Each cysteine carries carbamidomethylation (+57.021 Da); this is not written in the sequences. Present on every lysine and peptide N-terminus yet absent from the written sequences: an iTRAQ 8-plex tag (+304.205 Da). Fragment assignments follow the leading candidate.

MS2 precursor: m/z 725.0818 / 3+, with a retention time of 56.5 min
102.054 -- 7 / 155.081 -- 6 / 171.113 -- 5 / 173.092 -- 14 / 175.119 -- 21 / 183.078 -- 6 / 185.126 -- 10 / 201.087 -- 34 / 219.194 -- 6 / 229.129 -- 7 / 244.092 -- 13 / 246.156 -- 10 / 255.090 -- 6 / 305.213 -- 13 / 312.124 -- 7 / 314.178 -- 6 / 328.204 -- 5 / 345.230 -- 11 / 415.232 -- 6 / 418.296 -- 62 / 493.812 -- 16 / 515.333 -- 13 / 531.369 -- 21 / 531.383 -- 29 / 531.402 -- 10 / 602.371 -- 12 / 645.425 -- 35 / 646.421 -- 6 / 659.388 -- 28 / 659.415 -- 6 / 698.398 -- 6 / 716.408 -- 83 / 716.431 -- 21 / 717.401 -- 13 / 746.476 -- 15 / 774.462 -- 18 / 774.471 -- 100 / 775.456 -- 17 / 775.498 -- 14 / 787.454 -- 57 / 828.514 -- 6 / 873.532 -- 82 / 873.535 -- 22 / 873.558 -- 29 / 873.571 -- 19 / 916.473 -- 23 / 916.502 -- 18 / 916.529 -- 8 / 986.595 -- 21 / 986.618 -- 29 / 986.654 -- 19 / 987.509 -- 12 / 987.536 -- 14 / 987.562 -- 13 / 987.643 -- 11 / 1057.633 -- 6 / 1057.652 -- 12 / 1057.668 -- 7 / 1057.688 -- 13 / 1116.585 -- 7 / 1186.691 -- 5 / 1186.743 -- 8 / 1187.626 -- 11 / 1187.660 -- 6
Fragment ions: 175.119 y1 +R, 246.156 y2 +A, 345.230 y3 +V, 515.333 y5 +GI, 602.371 y6 +S, 659.388 y7 +G, 716.408 y8 +G, 787.454 y9 +A, 916.473 y10 +E, 987.509 y11 +A, 1116.585 y12 +E, 418.296 b1 +L, 531.383 b2 +I, 645.425 b3 +N, 774.462 b4 +E, 873.535 b5 +V, 986.618 b6 +L, 1057.652 b7 +A, 1186.691 b8 +E, 229.129 y2-NH3, 328.204 y3-NH3, 698.398 y8-H2O, 746.476 a4, 171.113 GI internal, 173.092 AE-CO internal, 183.078 AE-H2O internal, 201.087 AE internal, 244.092 NE internal, 102.054 imm. E, 305.213 tag ion
Assignment: LINEVLAEAEAGGSGIVAR - 0.99
Mods: only the fixed ones
Calculated mass: 2172.2057 Da
Bonds covered: 17 of 18
Order taken from the database: G15-I16

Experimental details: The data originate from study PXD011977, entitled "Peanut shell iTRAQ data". Taxon: Arachis hypogaea. Recorded for this sample: run type: fraction series; material: shell; extract: high-pH reversed-phase peptide fraction; itraq channels: mixed treatment conditions. Peptides were generated by digestion with trypsin. Spectrometer: TripleTOF 5600.